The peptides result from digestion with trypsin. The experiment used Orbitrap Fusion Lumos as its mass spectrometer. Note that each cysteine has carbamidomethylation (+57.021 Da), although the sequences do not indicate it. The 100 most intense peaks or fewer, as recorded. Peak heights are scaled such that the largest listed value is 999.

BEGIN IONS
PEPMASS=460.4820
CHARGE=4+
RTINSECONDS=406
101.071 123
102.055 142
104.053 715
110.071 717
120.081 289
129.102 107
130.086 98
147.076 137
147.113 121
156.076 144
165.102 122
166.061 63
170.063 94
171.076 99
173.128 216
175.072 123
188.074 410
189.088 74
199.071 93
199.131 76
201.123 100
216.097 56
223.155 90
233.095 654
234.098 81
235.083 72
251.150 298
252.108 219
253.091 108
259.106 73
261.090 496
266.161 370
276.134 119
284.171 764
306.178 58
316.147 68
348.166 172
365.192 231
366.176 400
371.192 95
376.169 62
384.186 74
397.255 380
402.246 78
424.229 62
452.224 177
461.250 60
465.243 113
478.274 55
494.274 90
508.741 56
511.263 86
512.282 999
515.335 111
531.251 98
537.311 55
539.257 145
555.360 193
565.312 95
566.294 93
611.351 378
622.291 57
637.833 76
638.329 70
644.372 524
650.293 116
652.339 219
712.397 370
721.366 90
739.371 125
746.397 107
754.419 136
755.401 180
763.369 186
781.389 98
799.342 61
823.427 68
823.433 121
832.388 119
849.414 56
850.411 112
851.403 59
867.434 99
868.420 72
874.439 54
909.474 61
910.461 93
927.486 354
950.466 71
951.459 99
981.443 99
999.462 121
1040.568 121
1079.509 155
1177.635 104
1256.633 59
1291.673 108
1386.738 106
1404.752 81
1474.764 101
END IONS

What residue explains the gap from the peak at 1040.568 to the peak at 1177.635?
Between the peaks lies a gap of 137.067, matching histidine (H), for which the residue mass is 137.059.

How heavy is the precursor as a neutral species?
M = (m/z − 1.00728) × 4 = 1837.899 Da.

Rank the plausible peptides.
MESSINHISQTVDIHK (prob. 99%)

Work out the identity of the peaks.
y1 +K (147.113), y2 +H (284.171), y3 +I (397.255), y3++ (199.131), y4 +D (512.282), y5 +V (611.351), y5++ (306.178), y6 +T (712.397), y8 +SQ (927.486), y9 +I (1040.568), y10 +H (1177.635), y11 +N (1291.673), y12 +I (1404.752), y13++ +S (746.397), b2 +ME (261.090), b7 (799.342), b9 +IS (999.462), y1-H2O (129.102), y1-NH3 (130.086), y2-H2O (266.161), y4-H2O (494.274), y7-NH3 (823.433), y8-H2O (909.474), y8-NH3 (910.461), y11-NH3++ (637.833), y12-H2O (1386.738), y13-NH3 (1474.764), b9-H2O (981.443), a2 (233.095), int(SS-CO) (147.076), int(SI-CO) (173.128), int(SS) (175.072), int(SI) (201.123), int(SQ) (216.097), int(HI-CO) (223.155), int(HI) (251.150), int(NH) (252.108), int(TVD) (316.147), int(INH) (365.192), int(DIH) (366.176), int(SINH) (452.224), int(VDIH) (465.243), int(INHI) (478.274), imm. Q (101.071), imm. E (102.055), imm. M (104.053), imm. H (110.071), a2 13C (234.098), y11-NH3++ 13C (638.329)

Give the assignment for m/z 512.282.
The peak at m/z 512.282 is the ion y4, which here means the last 4 residues (DIHK), charge 1+.